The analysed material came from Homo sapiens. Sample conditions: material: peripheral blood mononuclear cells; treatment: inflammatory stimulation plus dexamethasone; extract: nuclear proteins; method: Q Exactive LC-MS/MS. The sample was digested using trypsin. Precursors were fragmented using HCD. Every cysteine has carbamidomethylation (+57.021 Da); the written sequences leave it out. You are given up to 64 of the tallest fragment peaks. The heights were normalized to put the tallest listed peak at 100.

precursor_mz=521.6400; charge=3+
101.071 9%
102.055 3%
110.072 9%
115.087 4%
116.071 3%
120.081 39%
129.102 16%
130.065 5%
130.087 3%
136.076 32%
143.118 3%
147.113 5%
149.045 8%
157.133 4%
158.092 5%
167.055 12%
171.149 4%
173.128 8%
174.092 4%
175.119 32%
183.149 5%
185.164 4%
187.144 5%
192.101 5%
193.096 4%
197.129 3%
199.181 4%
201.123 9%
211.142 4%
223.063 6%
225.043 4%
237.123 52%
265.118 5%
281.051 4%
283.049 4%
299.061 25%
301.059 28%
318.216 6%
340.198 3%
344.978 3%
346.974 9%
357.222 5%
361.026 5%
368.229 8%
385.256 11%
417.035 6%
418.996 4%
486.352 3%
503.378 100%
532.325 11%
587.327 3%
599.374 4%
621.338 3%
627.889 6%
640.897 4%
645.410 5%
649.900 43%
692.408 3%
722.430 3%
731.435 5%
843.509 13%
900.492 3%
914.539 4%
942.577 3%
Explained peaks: 175.119 = y1, 385.256 = y3, 532.325 = y4, 645.410 = y5, 843.509 = y7, 942.577 = y8, 599.374 = y10^2, 649.900 = y11^2, 731.435 = y12^2, 265.118 = b2, 621.338 = b5, 158.092 = y1-NH3, 368.229 = y3-NH3, 640.897 = y11-H2O^2, 722.430 = y12-H2O^2, 900.492 = b8-H2O, 237.123 = a2, 173.128 = internal TV-CO, 183.149 = internal PL-CO, 197.129 = internal VP, 201.123 = internal TV, 211.142 = internal PL, 357.222 = internal TVR, 120.081 = imm. F, 136.076 = imm. Y
Proposed sequence: TYTVRVPTIFPLR, very strong, 99%
Mods: none
Chemical formula: C74H119N19O18
Precursor mass error: +0.1 ppm
Backbone bonds with an ion: 9 of 12
From protein: THAP domain-containing protein 11 (THAP11, Q96EK4)
Residues: 71-83
Species: Homo sapiens
Neutral mass: 1561.898 Da
Order not shown by the fragments: V4-R5, P7-T8, P11-L12